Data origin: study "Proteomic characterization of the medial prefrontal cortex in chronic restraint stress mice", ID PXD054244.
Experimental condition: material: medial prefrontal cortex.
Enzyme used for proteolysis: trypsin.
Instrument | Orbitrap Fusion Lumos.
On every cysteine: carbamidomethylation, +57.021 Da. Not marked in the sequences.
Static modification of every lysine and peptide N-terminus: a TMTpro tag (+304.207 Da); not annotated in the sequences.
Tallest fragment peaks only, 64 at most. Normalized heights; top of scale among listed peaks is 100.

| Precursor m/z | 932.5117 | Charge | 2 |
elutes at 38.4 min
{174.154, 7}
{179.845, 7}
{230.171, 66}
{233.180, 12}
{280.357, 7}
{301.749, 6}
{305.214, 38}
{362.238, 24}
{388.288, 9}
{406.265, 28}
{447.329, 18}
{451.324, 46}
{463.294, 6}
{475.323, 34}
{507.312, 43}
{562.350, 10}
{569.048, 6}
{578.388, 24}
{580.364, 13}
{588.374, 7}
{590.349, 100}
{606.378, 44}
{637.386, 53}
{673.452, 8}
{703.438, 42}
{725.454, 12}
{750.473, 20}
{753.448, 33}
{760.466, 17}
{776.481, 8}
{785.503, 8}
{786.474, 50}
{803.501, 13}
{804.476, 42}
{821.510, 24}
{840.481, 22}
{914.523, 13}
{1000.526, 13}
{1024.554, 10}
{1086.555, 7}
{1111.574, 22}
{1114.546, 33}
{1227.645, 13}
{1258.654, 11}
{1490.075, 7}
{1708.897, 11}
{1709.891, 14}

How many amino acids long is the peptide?
Peptide length = 11 residues.

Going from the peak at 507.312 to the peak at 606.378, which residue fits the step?
Gap 99.066: valine (V), residue mass 99.068.

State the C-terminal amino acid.
The residue is lysine (K).

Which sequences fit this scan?
TTVFSCNLGEK, secure

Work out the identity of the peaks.
451.324 is y1, 580.364 is y2, 637.386 is y3, 750.473 is y4, 1024.554 is y6, 1111.574 is y7, 1258.654 is y8, 406.265 is b1, 507.312 is b2, 606.378 is b3, 753.448 is b4, 840.481 is b5, 1000.526 is b6, 1114.546 is b7, 1227.645 is b8, 562.350 is y2-H2O, 588.374 is b3-H2O, 578.388 is a3, 725.454 is a4, 1086.555 is a7, 305.214 is cleaved tag

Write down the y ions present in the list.
y1, y2, y3, y4, y6, y7 and y8.

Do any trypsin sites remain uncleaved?
Missed cleavages: none.

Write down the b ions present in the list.
b1, b2, b3, b4, b5, b6, b7 and b8.

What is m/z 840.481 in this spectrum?
m/z 840.481 = b5; the first 5 residues (TTVFS), charge 1+.